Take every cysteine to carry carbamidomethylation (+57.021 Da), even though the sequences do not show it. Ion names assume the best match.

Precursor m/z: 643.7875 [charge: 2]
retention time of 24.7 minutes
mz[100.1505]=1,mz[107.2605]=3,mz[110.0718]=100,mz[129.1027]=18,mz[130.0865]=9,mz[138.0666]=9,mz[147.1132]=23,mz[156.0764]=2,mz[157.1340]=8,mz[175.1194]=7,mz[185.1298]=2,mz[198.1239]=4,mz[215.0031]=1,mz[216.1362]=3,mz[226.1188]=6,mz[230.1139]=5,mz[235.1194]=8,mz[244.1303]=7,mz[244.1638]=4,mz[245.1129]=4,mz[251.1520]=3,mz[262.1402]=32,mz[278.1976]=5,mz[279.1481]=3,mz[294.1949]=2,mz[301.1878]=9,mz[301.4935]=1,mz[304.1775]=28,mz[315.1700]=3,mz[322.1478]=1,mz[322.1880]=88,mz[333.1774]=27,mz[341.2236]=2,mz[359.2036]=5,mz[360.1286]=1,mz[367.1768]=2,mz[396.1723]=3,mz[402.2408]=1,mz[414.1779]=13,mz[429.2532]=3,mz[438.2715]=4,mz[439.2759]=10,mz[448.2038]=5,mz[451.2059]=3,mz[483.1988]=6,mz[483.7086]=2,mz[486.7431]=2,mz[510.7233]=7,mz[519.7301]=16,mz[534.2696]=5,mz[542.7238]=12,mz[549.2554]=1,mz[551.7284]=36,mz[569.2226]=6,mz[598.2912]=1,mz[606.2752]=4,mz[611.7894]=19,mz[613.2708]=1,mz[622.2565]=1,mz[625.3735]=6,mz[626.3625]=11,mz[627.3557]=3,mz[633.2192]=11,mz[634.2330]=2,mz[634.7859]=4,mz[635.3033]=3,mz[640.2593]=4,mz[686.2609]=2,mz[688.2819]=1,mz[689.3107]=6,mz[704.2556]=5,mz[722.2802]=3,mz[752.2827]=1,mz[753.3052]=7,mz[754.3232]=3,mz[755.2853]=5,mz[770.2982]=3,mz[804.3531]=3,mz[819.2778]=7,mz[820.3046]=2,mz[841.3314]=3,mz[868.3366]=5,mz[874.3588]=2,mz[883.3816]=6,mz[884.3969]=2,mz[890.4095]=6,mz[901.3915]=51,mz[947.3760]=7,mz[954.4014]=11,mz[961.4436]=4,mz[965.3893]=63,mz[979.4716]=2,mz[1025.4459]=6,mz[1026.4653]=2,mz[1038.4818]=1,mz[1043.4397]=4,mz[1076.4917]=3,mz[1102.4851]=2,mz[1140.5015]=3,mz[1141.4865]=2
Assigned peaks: y1 147.11 | y2 262.14 | y3 333.18 | y4 448.20 | y5 549.26 | y6 606.28 | y7 753.31 | y8 868.34 | y9 965.39 | y9 2+ 483.20 | y10 2+ 551.73 | b2 185.13 | b3 322.19 | b5 534.27 | b9 954.40 | b10 1025.45 | y1-H2O 129.10 | y1-NH3 130.09 | y2-H2O 244.13 | y2-NH3 245.11 | y3-H2O 315.17 | y7-CH4SO 689.31 | y9-CH4SO 901.39 | y9-H2O 947.38 | y10-CH4SO 2+ 519.73 | y10-H2O 2+ 542.72 | b3-H2O 304.18 | b10-CH4SO 961.44 | a2 157.13 | a3 294.19 | parent-CH4SO 2+ 611.79 | parent-H2O 2+ 634.79 | internal HP 235.12 | internal LH 251.15 | internal PDM[Oxidation]GTD 633.22 | imm H 110.07
Suggested sequence: ALHPDM[Oxidation]GTDADK [0.99]
Elemental formula: C52H83N15O21S | Intensity explained: 73% | Backbone bonds with an ion: 10 of 11 | Protein: L-lactate dehydrogenase A chain (LDHA, P00340) | Precursor neutral mass: 1285.560 Da | Residues the ladder does not order: A1-L2

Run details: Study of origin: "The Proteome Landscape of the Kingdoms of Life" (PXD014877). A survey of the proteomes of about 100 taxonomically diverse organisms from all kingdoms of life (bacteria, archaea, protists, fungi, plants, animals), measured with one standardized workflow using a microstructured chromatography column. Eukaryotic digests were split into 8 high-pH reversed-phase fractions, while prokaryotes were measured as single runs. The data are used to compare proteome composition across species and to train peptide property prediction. Recorded for this sample: organism: Gallus gallus; fraction: high-pH fraction 7. Digested with trypsin. For these measurements the instrument was Q Exactive and fragmentation was done by HCD.